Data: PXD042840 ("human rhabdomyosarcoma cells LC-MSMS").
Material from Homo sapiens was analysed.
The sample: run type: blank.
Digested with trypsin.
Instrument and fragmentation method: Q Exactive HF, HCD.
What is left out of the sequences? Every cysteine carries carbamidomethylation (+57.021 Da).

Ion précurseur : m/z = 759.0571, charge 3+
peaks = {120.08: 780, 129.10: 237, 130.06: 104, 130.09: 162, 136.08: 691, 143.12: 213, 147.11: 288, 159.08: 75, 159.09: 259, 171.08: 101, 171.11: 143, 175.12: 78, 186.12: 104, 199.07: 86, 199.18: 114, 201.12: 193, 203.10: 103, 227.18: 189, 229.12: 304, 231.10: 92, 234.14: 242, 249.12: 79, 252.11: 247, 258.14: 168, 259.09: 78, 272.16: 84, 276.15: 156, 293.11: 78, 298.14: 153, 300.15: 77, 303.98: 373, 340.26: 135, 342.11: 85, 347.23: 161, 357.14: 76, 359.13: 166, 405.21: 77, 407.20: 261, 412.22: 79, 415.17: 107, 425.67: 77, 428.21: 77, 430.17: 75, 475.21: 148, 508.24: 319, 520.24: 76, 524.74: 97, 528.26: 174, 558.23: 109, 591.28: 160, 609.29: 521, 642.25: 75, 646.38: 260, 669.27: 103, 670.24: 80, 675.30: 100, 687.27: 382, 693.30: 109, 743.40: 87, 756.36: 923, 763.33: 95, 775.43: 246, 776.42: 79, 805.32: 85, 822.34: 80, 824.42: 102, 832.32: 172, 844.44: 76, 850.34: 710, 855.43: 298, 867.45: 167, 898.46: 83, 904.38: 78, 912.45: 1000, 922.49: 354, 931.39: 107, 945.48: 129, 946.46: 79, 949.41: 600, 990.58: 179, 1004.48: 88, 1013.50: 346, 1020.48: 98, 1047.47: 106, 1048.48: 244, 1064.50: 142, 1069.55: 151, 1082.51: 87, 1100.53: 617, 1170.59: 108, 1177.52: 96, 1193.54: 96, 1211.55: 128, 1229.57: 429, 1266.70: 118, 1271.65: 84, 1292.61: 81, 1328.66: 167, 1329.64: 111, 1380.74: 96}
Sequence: GLTEEYPTLTTFFEGEIISK
Estimated confidence: secure, 99%
Modified residues: none; Error: +8.2 ppm; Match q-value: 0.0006; Species: Homo sapiens; Residues the ladder does not order: G1-L2, E4-Y6, T8-L9, G15-I17
Assignments: immonium F (120.08); y1-18 (129.10); y1-17 (130.09); immonium Y (136.08); a2 (143.12); y1 (147.11); b2 (171.11); y2 (234.14); b3 (272.16); internal-GEI (300.15); y3 (347.23); y6 (646.38); b6-18 (675.30); b6 (693.30); y13^2 (743.40); y7 (775.43); y8 (922.49); b9 (1004.48); y9 (1069.55); y10 (1170.59); y11 (1271.65)